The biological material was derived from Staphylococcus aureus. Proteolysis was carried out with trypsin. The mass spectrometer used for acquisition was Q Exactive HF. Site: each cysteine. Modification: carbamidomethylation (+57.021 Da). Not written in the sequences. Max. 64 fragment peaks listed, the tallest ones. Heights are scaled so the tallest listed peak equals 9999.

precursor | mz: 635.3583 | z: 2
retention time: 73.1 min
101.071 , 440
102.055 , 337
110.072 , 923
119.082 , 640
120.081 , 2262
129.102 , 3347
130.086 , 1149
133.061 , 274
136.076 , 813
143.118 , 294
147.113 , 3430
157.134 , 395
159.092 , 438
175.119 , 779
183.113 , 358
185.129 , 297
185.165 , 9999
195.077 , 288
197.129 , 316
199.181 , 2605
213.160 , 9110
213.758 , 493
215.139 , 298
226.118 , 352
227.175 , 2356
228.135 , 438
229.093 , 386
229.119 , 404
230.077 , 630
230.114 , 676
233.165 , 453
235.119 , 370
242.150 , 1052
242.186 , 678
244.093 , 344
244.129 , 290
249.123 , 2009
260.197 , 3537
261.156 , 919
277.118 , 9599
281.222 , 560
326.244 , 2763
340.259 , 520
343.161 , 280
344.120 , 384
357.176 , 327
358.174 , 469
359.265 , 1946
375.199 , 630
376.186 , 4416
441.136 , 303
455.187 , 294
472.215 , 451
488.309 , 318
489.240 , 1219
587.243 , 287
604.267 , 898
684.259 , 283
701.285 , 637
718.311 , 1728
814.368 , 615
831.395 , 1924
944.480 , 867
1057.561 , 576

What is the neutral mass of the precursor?
1268.702 Da; that is (m/z − 1.00728) times 2.

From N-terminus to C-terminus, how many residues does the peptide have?
11 residues in total.

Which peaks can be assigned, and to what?
129.102 y1-H2O, 130.086 y1-NH3, 147.113 y1, 185.165 a2, 199.181 internal LL-CO, 213.160 b2, 227.175 internal LL, 228.135 internal LN, 229.093 internal NN, 230.077 internal ND, 244.129 y2-NH3, 261.156 y2, 326.244 b3, 340.259 internal LLL, 343.161 internal LND, 344.120 internal NDN, 358.174 y3-NH3, 375.199 y3, 472.215 y4-NH3, 489.240 y4, 587.243 y5-NH3, 604.267 y5, 701.285 y6-NH3, 718.311 y6, 814.368 y7-NH3, 831.395 y7, 944.480 y8, 1057.561 y9

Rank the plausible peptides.
IVLLLNDNNNK [high, 90%]

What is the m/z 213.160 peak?
For m/z 213.160, the assignment is b2: the first 2 residues (IV), charge 1+.

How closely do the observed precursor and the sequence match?
Using the theoretical m/z of 635.3617, one obtains an error of -5.4 ppm.

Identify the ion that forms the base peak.
m/z 185.165: a2, the first 2 residues (IV), charge 1+, minus CO.

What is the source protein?
Nitroreductase family protein (NCTC7972_00001, A0A8G2HVW9), residues 59 to 69 (other genes whose proteins hold it: 10).